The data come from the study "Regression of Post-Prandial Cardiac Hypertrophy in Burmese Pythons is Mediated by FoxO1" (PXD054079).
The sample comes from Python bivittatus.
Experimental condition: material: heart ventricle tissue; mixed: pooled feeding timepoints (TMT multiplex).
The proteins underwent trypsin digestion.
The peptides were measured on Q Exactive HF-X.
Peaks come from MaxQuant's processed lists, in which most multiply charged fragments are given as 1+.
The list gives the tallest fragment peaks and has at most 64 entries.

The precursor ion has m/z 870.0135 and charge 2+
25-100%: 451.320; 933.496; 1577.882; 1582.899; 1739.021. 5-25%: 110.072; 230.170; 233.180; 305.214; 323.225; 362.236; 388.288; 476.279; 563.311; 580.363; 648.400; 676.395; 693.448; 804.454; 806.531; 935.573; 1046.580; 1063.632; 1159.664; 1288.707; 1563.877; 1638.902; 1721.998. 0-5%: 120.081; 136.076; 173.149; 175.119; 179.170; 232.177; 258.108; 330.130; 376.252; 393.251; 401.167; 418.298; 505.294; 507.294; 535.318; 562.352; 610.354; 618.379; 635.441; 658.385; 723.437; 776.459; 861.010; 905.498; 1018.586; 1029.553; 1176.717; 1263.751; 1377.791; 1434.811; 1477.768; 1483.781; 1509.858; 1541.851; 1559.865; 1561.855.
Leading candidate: (+304.21)-GNSLQEILEK(+304.21), almost certain
Chemical formula: C64[13C]14H133N15[15N]4O24; Calculated monoisotopic mass: 1738.0122 Da; Precursor mass error: +0.1 ppm; Cleavages seen: 9 of 9; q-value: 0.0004; Protein's organism: Python bivittatus; Residues the ladder does not order: none
Interpreted peaks: 305.214: intact tag | 362.236: b1 | 451.320: y1 | 476.279: b2 | 535.318: a3 | 562.352: y2-18 | 563.311: b3 | 580.363: y2 | 648.400: a4 | 658.385: b4-18 | 676.395: b4 | 693.448: y3 | 776.459: a5 | 804.454: b5 | 806.531: y4 | 861.010: parent-18^2+ | 905.498: a6 | 933.496: b6 | 935.573: y5 | 1018.586: a7 | 1029.553: b7-17 | 1046.580: b7 | 1063.632: y6 | 1159.664: b8 | 1176.717: y7 | 1263.751: y8 | 1288.707: b9 | 1377.791: y9 | 1739.021: parent